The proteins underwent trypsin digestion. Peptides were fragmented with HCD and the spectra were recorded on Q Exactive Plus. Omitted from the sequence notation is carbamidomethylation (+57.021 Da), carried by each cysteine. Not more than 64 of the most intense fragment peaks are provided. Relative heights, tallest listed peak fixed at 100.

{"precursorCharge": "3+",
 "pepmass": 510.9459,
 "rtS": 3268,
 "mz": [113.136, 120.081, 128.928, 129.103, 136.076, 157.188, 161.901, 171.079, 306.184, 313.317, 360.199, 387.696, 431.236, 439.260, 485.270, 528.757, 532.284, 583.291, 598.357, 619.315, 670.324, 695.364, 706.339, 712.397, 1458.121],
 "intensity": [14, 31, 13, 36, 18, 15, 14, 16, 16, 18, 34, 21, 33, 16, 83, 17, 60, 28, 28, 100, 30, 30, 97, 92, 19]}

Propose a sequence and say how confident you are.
{"KAGDIINISSTAGQR": "secure, 99%"}

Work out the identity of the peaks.
y3+ (360.199), y4+ (431.236), y5+ (532.284), y6+ (619.315), b5+ (485.270), b6+ (598.357), b7+ (712.397), b3-H2O++ (120.081)

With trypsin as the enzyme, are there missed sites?
1, namely after K1.

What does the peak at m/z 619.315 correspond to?
The signal at m/z 619.315 corresponds to y6+, namely the last 6 residues (STAGQR), charge 1+.